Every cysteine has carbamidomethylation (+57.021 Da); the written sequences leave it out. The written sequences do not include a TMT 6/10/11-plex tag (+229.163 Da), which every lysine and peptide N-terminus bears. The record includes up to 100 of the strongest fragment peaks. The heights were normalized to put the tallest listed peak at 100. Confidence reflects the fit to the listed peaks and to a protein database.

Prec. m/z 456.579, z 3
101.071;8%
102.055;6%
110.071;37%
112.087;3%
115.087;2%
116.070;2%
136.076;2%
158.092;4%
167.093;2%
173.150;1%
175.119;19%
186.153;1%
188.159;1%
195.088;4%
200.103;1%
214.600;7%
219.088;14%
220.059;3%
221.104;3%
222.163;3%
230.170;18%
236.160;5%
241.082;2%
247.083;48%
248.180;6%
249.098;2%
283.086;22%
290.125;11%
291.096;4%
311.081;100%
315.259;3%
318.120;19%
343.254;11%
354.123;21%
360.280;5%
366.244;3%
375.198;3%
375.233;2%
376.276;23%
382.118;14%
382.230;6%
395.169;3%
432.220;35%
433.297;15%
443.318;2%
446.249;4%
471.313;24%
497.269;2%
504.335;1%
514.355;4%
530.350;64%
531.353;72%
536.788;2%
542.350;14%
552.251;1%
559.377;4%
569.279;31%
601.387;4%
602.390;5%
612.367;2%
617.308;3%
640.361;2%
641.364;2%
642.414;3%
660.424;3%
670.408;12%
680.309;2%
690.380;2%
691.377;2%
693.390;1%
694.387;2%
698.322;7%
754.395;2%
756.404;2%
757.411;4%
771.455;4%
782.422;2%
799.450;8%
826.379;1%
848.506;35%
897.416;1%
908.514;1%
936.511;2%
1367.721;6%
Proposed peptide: LQAQEHGAER (0.99)
Chemical formula: C54[13C]4H95N18[15N]O19 | Calculated mass: 1366.7156 Da | Bond coverage: 8 of 9 | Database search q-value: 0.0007 | Protein: Rab GTPase-binding effector protein 2 (RABEP2, Q9H5N1) | Observed mass: 1366.715 Da | Order not fixed by the main ion series: A8-E9
Annotation: 175.119 (y1); 375.198 (y3); 432.220 (y4); 569.279 (y5); 698.322 (y6); 826.379 (y7); 897.416 (y8); 343.254 (b1); 471.313 (b2); 542.350 (b3); 670.408 (b4); 799.450 (b5); 936.511 (b6); 497.269 (b7²⁺); 158.092 (y1-NH3); 552.251 (y5-NH3); 680.309 (y6-H2O); 782.422 (b5-NH3); 315.259 (a1); 443.318 (a2); 514.355 (a3); 642.414 (a4); 771.455 (a5); 908.514 (a6); 1367.721 (precursor); 395.169 (internal QEH); 101.071 (imm. Q); 102.055 (imm. E); 110.071 (imm. H); 112.087 (imm. R-NH3); 230.170 (whole tag)

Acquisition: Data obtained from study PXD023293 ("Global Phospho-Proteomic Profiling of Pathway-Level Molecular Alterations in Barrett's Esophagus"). The sample was obtained from Homo sapiens. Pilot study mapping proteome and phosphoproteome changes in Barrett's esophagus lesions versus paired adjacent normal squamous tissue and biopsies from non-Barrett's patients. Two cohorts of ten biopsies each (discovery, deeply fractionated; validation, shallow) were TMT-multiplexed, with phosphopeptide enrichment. Sample conditions: material: esophageal biopsy; multiplexed: Barrett's esophagus, paired adjacent normal and non-Barrett's control biopsies. Protein digestion was performed with trypsin. Instrument = Q Exactive HF-X. Where isotope peaks gave a fragment's charge, it was converted to its singly charged m/z.